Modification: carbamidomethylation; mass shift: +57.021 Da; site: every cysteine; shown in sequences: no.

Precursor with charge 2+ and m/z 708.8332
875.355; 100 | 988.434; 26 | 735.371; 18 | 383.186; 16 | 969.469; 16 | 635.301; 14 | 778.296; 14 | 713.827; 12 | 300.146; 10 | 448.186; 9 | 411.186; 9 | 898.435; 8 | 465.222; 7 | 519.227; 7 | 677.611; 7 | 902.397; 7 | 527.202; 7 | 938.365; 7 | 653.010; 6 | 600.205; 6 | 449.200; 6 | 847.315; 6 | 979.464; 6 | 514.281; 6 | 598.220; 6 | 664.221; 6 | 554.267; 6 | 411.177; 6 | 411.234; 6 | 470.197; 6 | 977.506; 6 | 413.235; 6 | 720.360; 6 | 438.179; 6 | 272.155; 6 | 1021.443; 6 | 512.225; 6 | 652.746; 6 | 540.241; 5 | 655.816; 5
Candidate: FYHAYGTLMEGK
Match confidence: strong
Also possible: none
Modified residues: none; Elemental formula: C66H93N15O18S; Precursor error: -1.8 ppm; Share of listed intensity explained: 13%; Cleavages seen: 4 of 11; Organism: Mus musculus; Measured neutral mass: 1415.652 Da; Stretches of unproven order: Y2-H3, G6-K12
Annotation:
875.355; 100 <none> | 988.434; 26 <none> | 735.371; 18 <y7> | 383.186; 16 <none> | 969.469; 16 <y9> | 635.301; 14 <y11^2+> | 778.296; 14 <none> | 713.827; 12 <none> | 300.146; 10 <none> | 448.186; 9 <none> | 411.186; 9 <none> | 898.435; 8 <y8> | 465.222; 7 <none> | 519.227; 7 <none> | 677.611; 7 <none> | 902.397; 7 <none> | 527.202; 7 <none> | 938.365; 7 <none> | 653.010; 6 <none> | 600.205; 6 <none> | 449.200; 6 <none> | 847.315; 6 <none> | 979.464; 6 <none> | 514.281; 6 <none> | 598.220; 6 <none> | 664.221; 6 <none> | 554.267; 6 <none> | 411.177; 6 <none> | 411.234; 6 <none> | 470.197; 6 <none> | 977.506; 6 <none> | 413.235; 6 <none> | 720.360; 6 <none> | 438.179; 6 <none> | 272.155; 6 <none> | 1021.443; 6 <none> | 512.225; 6 <none> | 652.746; 6 <none> | 540.241; 5 <none> | 655.816; 5 <none>

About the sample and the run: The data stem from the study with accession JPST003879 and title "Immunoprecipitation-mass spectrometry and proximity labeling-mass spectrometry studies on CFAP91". The analysed material came from Mus musculus. Digested with trypsin.